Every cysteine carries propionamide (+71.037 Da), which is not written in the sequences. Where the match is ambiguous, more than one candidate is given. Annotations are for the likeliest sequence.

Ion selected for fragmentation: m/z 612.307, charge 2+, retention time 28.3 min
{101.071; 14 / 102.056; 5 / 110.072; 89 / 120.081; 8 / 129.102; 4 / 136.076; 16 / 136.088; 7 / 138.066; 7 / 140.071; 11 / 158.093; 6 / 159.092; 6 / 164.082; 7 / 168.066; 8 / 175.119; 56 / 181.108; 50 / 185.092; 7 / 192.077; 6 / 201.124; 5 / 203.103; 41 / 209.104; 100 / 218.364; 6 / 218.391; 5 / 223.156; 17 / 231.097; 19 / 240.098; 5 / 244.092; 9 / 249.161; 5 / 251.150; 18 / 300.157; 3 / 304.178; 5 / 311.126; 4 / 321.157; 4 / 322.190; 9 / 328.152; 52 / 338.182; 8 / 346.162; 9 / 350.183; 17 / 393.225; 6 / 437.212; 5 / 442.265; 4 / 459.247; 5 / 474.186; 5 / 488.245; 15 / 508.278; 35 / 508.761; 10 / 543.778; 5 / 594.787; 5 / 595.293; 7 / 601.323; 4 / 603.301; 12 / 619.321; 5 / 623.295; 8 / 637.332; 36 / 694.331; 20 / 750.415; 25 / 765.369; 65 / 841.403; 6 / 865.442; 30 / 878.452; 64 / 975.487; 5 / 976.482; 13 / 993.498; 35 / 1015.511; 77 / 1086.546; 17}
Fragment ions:
- b2, 209.104
- immonium H, 110.072
- y8, 1015.511
- y6, 765.369
- y7, 878.452
- y1, 175.119
- b3-18, 328.152
- a2, 181.108
- y5, 694.331
- HL internal, 251.150
- HL-28 internal, 223.156
- y9, 1086.546
- p-18^2, 603.301
- AHL internal, 322.190
- b3, 346.162
- immonium F, 120.081
- y4, 623.295
- immonium W, 159.092
- AHLA internal, 393.225
- y1-17, 158.093
- y3, 437.212
- b4, 459.247
- y9^2, 543.778
- b6, 601.323
Proposed peptide: HAHLAAWFDR
Match probability: 99%
Competing matches: none found
Modifications: none
Formula: C57H78N18O13
Monoisotopic mass: 1222.5996 Da
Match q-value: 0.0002
Likely also present: TEQDIEGLYR (2+, m/z 612.30): b2 231.097, y2 338.182, b4 474.186, y5 637.332, y6 750.415, y7 865.442, y8 993.498

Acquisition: Proteins were proteolysed with trypsin. Measured on Q Exactive.